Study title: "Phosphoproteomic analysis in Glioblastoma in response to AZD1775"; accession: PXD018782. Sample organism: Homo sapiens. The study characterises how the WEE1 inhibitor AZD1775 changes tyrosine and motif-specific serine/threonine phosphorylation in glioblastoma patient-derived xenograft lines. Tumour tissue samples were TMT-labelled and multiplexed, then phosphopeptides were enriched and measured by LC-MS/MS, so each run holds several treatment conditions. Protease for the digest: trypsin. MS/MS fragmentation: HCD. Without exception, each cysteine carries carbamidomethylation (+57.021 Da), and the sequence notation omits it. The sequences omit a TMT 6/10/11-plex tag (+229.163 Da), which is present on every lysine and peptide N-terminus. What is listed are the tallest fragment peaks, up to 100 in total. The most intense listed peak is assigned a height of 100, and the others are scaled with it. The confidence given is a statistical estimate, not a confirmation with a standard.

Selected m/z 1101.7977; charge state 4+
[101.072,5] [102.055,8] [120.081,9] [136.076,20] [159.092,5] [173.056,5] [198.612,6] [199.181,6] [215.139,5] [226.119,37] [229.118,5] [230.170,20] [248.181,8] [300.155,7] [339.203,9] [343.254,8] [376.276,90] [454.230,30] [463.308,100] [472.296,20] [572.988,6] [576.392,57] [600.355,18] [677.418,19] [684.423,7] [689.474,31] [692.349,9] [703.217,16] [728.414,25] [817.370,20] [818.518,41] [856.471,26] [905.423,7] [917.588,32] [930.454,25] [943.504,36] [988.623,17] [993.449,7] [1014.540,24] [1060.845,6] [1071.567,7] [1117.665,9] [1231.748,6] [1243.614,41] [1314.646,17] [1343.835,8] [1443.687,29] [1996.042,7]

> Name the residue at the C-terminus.
Lysine, i.e. K.

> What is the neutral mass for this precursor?
4403.162 Da, which is the difference m/z − 1.00728 multiplied by 4.

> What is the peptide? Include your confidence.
{"LEQQQSAGGDAEGGGDDGDEVPQIDAYELLEAVEILSK": "near certain"}

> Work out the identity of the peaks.
y1 = 376.28 | y2 = 463.31 | y3 = 576.39 | y4 = 689.47 | y5 = 818.52 | y6 = 917.59 | y7 = 988.62 | y8 = 1117.67 | y10 = 1343.84 | b1 = 343.25 | b2 = 472.30 | b3 = 600.36 | b4 = 728.41 | b5 = 856.47 | b6 = 943.50 | b7 = 1014.54 | b8 = 1071.57 | b10 = 1243.61 | b11 = 1314.65 | b12 = 1443.69 | int. GD = 173.06 | int. PQ = 226.12 | int. EV = 229.12 | int. IDA = 300.16 | int. PQI = 339.20 | int. EVPQ = 454.23 | imm(Q) = 101.07 | imm(E) = 102.06 | imm(Y) = 136.08 | whole tag = 230.17

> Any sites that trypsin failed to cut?
Zero missed sites.

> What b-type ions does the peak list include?
b1, b2, b3, b4, b5, b6, b7, b8, b10, b11 and b12.